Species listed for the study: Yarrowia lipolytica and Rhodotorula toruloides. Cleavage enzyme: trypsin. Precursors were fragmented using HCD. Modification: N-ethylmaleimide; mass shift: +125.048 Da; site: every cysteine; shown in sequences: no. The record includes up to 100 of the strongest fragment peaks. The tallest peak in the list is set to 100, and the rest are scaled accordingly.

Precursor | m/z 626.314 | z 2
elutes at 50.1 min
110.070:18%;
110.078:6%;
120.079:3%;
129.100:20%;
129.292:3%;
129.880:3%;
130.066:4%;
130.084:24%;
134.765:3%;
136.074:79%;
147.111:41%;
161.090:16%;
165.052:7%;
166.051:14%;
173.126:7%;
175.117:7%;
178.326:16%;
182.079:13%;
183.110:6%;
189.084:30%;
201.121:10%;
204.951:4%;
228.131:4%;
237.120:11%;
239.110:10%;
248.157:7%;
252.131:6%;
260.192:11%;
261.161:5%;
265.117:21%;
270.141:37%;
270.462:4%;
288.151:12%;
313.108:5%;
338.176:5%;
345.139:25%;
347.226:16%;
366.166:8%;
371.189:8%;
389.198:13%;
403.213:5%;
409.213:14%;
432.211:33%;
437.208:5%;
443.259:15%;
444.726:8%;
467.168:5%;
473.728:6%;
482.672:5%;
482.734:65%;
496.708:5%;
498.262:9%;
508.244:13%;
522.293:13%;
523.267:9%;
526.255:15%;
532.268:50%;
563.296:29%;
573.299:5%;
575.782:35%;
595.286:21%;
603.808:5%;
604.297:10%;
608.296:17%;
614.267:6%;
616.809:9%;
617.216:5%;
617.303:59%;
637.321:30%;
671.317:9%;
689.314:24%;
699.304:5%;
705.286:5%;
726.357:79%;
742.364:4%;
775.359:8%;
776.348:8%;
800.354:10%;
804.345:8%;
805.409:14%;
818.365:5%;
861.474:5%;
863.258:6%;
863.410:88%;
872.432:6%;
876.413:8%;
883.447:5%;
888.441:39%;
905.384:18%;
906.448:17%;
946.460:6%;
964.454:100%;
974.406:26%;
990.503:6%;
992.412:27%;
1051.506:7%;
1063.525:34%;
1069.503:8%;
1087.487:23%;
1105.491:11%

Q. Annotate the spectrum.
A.
* 147.111 = y1 +K
* 260.192 = y2 +I
* 347.226 = y3 +S
* 563.296 = y5 +SE
* 726.357 = y6 +Y
* 863.410 = y7 +H
* 432.211 = y7²⁺
* 964.454 = y8 +T
* 482.734 = y8²⁺
* 1063.525 = y9 +V
* 532.268 = y9²⁺
* 575.782 = y10²⁺ +S
* 189.084 = b2 +TS
* 288.151 = b3 +V
* 389.198 = b4 +T
* 526.255 = b5 +H
* 689.314 = b6 +Y
* 776.348 = b7 +S
* 905.384 = b8 +E
* 992.412 = b9 +S
* 496.708 = b9²⁺
* 1105.491 = b10 +I
* 129.100 = y1-H2O
* 130.084 = y1-NH3
* 473.728 = y8-H2O²⁺
* 523.267 = y9-H2O²⁺
* 270.141 = b3-H2O
* 371.189 = b4-H2O
* 508.244 = b5-H2O
* 974.406 = b9-H2O
* 1087.487 = b10-H2O
* 161.090 = a2
* 498.262 = a5
* 617.303 = prec-H2O²⁺
* 173.126 = int. VT-CO
* 183.110 = int. VT-H2O
* 201.121 = int. VT
* 239.110 = int. TH
* 338.176 = int. VTH
* 467.168 = int. YSES
* 110.070 = imm. H
* 136.074 = imm. Y

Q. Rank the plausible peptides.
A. TSVTHYSESIK
Reliability: 0.99
Also possible: n/a

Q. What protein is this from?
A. RHTO0S26e02036g1_1 (RHTO0S_26e02036g, A0A061BQW9, Rhodotorula toruloides), residues 162 to 172 (not unique: other genes encoding it, 1).

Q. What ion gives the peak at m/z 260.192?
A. It is y2 at m/z 260.192: the last 2 residues (IK), charge 1+.

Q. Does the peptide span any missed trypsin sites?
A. No missed sites.